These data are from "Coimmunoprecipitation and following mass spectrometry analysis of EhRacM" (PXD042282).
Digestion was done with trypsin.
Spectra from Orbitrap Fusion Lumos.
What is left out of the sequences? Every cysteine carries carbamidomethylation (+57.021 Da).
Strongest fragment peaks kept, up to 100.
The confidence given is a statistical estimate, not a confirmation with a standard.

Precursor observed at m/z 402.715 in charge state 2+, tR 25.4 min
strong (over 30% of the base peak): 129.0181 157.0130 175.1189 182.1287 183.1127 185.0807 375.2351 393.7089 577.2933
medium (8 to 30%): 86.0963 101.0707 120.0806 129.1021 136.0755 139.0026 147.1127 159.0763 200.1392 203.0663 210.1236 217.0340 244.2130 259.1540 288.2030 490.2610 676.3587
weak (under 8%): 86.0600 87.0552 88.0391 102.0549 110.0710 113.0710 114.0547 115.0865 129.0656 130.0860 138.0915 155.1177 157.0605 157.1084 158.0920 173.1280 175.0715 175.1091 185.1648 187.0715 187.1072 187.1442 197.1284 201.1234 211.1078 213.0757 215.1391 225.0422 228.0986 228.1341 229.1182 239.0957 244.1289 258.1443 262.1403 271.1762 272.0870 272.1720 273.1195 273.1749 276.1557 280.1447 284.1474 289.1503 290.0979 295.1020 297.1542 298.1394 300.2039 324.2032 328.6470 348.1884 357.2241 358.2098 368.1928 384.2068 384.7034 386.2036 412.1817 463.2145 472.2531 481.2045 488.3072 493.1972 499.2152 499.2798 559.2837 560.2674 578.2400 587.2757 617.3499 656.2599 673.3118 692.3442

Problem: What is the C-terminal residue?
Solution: Arginine (R).

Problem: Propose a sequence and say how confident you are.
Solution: {"QVSDSLR": 0.99}

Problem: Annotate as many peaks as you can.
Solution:
y5: 577.2933
internal-SL-H2O: 183.1127
y1: 175.1189
precursor-H2O^2: 393.7089
y3: 375.2351
a2: 200.1392
imm L/I: 86.0963
y4: 490.2610
b2-H2O: 210.1236
y2: 288.2030
internal-SD: 203.0663
y6: 676.3587
a1: 101.0707
b2-NH3: 211.1078
y5-H2O: 559.2837
y1-NH3: 158.0920
internal-SD-CO: 175.0715
b4-H2O: 412.1817
internal-SL: 201.1234
b2: 228.1341
y5-H2O^2: 280.1447
imm D: 88.0391
internal-SDS: 290.0979
y4-H2O: 472.2531
y5-NH3: 560.2674
y2-NH3: 271.1762
b5-H2O: 499.2152
b3-NH3: 298.1394
y3-H2O: 357.2241
y3-NH3: 358.2098
internal-SL-CO: 173.1280
internal-VS: 187.1072
internal-SDS-H2O: 272.0870
y5^2: 289.1503
b3-H2O: 297.1542
y1-H2O: 157.1084

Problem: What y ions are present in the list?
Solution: y1, y2, y3, y4, y5 and y6.